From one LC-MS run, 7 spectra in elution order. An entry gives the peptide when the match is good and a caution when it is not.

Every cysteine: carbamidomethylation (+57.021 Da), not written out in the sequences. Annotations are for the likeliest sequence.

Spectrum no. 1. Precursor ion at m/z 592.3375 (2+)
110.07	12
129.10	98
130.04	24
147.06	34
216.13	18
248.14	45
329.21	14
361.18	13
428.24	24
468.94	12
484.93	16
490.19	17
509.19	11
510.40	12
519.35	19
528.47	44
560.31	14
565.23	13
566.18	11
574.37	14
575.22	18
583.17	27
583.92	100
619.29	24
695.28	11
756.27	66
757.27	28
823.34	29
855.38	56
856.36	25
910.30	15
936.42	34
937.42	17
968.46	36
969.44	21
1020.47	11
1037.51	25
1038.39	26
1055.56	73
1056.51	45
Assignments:
y1 +K: 147.06
y2 +T: 248.14
y3 +I: 361.18
y4 +E: 490.19
y5 +E: 619.29
y6 +H: 756.27
y7 +V: 855.38
y8 +I: 968.46
y8++: 484.93
y9 +S: 1055.56
y9++: 528.47
b2 +KS: 216.13
b3 +I: 329.21
b4 +V: 428.24
b5 +H: 565.23
b7 +EE: 823.34
b8 +I: 936.42
b8++: 468.94
b9 +T: 1037.51
y1-H2O: 129.10
b9-NH3: 1020.47
b9++ or y9-H2O++: 519.35
prec-H2O++: 583.17
H immonium: 110.07
y6 13C: 757.27
y7 13C: 856.36
b8 13C: 937.42
y8 13C: 969.44
y9 13C: 1056.51
Best candidate: KSIVHEEITK (prob. 99%)
Modifications: none; Chemical formula: C52H90N14O17; Protein: Titin (TTN, Q8WZ42); Position in protein: 33945-33954; Specificity: one end was not made by the enzyme

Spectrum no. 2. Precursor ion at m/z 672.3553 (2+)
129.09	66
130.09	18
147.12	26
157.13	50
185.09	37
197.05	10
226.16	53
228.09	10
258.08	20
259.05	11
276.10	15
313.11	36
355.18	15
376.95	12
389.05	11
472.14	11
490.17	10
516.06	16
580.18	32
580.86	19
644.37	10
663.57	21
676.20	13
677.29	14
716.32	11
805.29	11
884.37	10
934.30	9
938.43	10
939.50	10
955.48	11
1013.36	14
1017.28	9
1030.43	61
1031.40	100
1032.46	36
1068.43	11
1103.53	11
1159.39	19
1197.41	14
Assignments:
y1 +K: 147.12
y2 +E: 276.10
y3 +L: 389.05
y4 +T: 490.17
y5 +W: 676.20
y6 +E: 805.29
y8 +PQ: 1030.43
y9++ +K: 580.18
b2 +SP: 185.09
b3 +K: 313.11
y1-H2O: 129.09
y2-H2O: 258.08
y4-H2O: 472.14
y8-NH3: 1013.36
a2: 157.13
Best candidate: SPKPQEWTLEK via the M+1 peak (prob. 55%) / SPKPQ[+0.9840]EWTLEK (prob. 45%)
Deamidation and a 13C precursor both add about 1 Da.
Protein: AMP deaminase 1 (AMPD1, P23109); Position in protein: 527-537

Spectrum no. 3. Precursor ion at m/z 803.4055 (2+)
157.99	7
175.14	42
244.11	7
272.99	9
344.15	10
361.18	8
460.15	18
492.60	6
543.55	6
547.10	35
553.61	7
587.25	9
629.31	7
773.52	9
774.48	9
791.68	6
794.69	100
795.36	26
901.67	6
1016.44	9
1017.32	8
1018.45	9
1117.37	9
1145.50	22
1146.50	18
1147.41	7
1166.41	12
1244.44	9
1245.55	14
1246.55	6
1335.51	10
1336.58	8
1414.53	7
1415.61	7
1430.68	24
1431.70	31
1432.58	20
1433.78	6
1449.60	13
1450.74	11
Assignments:
y1 +R: 175.14
y3 +AD: 361.18
y4 +V: 460.15
y9: 1018.45
y12 +GIF: 1335.51
b5: 587.25
b7 +GE: 773.52
b9 +NE: 1016.44
b10 +E: 1145.50
b11 +V: 1244.44
b13 +AD: 1430.68
y1-NH3: 157.99
y2-NH3: 272.99
y3-NH3: 344.15
y13-NH3: 1431.70
prec-NH3++: 794.69
b10 13C: 1146.50
y12 13C: 1336.58
y13-NH3 13C: 1432.58
Best candidate: RIGIFGENEEVADR via the M+1 peak (prob. 95%)
Modifications: none; Chemical formula: C68H109N21O24; Protein: Sarcoplasmic/endoplasmic reticulum calcium ATPase 1 (ATP2A1, O14983); Position in protein: 638-651

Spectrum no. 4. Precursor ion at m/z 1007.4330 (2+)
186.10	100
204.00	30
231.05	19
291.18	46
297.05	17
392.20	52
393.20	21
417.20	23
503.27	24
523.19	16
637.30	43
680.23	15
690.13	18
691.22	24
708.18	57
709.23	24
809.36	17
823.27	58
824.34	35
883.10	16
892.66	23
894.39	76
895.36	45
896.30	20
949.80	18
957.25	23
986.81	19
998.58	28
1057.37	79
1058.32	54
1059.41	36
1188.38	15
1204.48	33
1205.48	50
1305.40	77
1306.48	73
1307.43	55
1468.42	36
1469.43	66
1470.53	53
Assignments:
y2 +GK: 204.00
y3 +S: 291.18
y4 +T: 392.20
y5 +M: 523.19
y6 +N: 637.30
y8 +GE: 823.27
y9 +A: 894.39
y10 +Y: 1057.37
y11 +F: 1204.48
y12 +T: 1305.40
y13 +Y: 1468.42
y17++: 949.80
b2 +DD: 231.05
b4 +EG: 417.20
b6 +KY: 708.18
b7 +T: 809.36
y2-H2O: 186.10
y16-H2O++: 883.10
b6-H2O: 690.13
b6-NH3: 691.22
a6: 680.23
b6 13C: 709.23
y8 13C: 824.34
y9 13C: 895.36
y10 13C: 1058.32
y12 13C: 1306.48
Best candidate: DDEGKYTFYAGENMTSGK via the M+1 peak (prob. 98%)
Modifications: none; Chemical formula: C86H125N21O33S; Protein: Titin (TTN, Q8WZ42); Position in protein: 2597-2614

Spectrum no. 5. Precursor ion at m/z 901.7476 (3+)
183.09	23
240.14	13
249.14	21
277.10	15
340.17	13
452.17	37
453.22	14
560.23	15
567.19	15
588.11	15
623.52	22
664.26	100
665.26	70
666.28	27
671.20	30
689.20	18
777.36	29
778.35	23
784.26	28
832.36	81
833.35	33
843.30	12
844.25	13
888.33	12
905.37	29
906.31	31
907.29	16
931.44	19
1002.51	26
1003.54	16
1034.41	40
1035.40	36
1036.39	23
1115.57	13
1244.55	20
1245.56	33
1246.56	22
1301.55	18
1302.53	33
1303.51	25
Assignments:
y3 +YNR: 452.17
y4 +D: 567.19
y5 +P: 664.26
y6 +L: 777.36
y7 +Q[+0.9840]: 906.31
y8 +E: 1035.40
y10 +PI: 1245.56
y10++: 623.52
y11 +G: 1302.53
y17++: 931.44
b2 +YI: 277.10
b6: 843.30
y7-H2O: 888.33
a2: 249.14
y3 13C: 453.22
y7 13C: 907.29
y8 13C: 1036.39
y10 13C: 1246.56
y11 13C: 1303.51
Best candidate: YIYDQCPAVAGYGPIEQ[+0.9840]LPDYNR (prob. 45%) / YIYDQ[+0.9840]CPAVAGYGPIEQLPDYNR (prob. 15%) / YIYDQCPAVAGYGPIEQLPDYNR via the M+1 peak (prob. 10%) / YIYDQCPAVAGYGPIEQLPDYN[+0.9840]R (prob. 5%) / something unlisted (prob. 25%)

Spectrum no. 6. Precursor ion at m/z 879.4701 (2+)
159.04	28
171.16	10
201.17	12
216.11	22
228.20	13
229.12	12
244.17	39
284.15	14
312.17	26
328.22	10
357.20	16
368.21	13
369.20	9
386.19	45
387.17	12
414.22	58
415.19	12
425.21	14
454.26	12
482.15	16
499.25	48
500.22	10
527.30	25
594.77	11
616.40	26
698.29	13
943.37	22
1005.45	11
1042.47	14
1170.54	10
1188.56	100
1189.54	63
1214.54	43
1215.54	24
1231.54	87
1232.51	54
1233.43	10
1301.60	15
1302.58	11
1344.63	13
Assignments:
y9: 1005.45
y11 +PE: 1231.54
y12 +L: 1344.63
b2 +GI: 171.16
b4 +GW: 414.22
b5 +L: 527.30
a5: 499.25
b3 or y2-H2O: 228.20
a4 or y3-NH3: 386.19
y11++ or y5-NH3: 616.40
W immonium: 159.04
b4 13C: 415.19
y11 13C: 1232.51
Best candidate: GIGWLPEGSVEVMR[+0.9840]VK (prob. 25%) / something unlisted (prob. 75%)

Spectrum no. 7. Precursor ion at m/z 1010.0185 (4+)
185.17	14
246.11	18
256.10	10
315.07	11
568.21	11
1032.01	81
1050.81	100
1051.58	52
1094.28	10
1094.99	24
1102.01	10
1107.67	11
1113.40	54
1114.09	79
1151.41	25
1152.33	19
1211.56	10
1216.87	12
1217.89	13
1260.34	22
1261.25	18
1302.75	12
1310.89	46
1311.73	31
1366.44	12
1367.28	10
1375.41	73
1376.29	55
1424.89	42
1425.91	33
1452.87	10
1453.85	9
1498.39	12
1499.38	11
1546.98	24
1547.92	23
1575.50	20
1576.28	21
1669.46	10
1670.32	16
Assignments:
y2 +VK: 246.11
y10: 1211.56
y21++: 1216.87
y22++ +S: 1260.34
y24++ +ET: 1375.41
y25++ +V: 1424.89
y26++ +F: 1498.39
y27++ +P: 1546.98
y27+++: 1032.01
y28++ +G: 1575.50
y28+++: 1050.81
y29+++ +M: 1094.28
y30++ +G: 1669.46
y30+++: 1113.40
b2 +IA: 185.17
b3 +A: 256.10
y24-H2O++: 1366.44
b6-H2O: 568.21
b28-H2O++: 1452.87
y23++ or y11: 1310.89
Best candidate: IAAENSIGMGPFVETSEALVIREPITVPERPEDLEVK via the M+1 peak (prob. 60%) / IAAEN[+0.9840]SIGMGPFVETSEALVIREPITVPERPEDLEVK (prob. 30%) / something unlisted (prob. 10%)
Protein: Titin (TTN, Q8WZ42); Position in protein: 17617-17653

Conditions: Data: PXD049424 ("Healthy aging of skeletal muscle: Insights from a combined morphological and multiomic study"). Sample organism: Homo sapiens. Recorded for this sample: material: skeletal muscle biopsy; clinical group: healthy (no neuromuscular disorder); extract: whole tissue protein lysate, tryptic digest. For digestion, trypsin was used. Acquired on Orbitrap Fusion Lumos with HCD. Low-resolution MS/MS; allow 0.5 m/z on fragment masses.